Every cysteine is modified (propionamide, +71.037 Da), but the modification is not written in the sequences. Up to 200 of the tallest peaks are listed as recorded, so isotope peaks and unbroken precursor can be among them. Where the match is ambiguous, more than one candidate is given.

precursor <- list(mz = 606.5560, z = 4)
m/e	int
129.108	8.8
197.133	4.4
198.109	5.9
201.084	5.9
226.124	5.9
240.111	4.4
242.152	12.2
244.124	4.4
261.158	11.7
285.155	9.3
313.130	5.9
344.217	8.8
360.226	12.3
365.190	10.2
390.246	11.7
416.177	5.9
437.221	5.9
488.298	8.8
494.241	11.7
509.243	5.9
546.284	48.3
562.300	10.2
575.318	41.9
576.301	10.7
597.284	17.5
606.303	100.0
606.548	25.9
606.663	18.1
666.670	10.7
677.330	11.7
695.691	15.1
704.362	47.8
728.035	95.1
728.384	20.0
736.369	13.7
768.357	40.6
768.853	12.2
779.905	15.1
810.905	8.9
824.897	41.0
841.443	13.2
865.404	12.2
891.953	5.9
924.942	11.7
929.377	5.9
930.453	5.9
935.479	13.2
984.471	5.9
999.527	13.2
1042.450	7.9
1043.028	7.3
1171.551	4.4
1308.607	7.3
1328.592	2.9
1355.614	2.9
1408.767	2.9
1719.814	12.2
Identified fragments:
mz,ion
261.158,y(2) +NK
360.226,y(3) +V
575.318,y(5) +SQ
704.362,y(6) +E
779.905,y(14)^2+
365.190,b(3) +VQH
494.241,b(4) +E
736.369,b(6) +LE
865.404,b(7) +E
597.284,b(10)^2+ +AQE
768.357,b(13)^2+ +RAD
824.897,b(14)^2+ +I
1719.814,b(15) +A
924.942,b(16)^2+ +E
244.124,y(2)-NH3
416.177,int(AESQ)
768.853,b(13)^2+ isotope
Likeliest peptide: VQHELEEAQERADIAESQVNK - fairly confident, 90%
Theoretical neutral mass: 2422.1724 Da
Mass error: +9.3 ppm
Explained intensity: 36%
Bonds covered: 11 of 20
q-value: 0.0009
Neutral mass: 2422.195 Da
Order not shown by the fragments: V1-H3, L5-E6, A8-E10, R11-D13, S17-Q18, N20-K21

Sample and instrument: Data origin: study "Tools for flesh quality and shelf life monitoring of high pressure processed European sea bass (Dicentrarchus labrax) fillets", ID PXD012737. The sample is from Dicentrarchus labrax. The study tests how high pressure processing (600 MPa, 25 °C, 5 min) affects the quality and shelf life of European sea bass fillets stored at 2 °C, compared with unprocessed control fillets. Label-free SWATH-MS proteomics was run on pooled myofibrillar and sarcoplasmic protein extracts from control and processed fillets after short-term and long-term storage. The protein sample was treated with trypsin for digestion. The peptides were measured on TripleTOF 5600.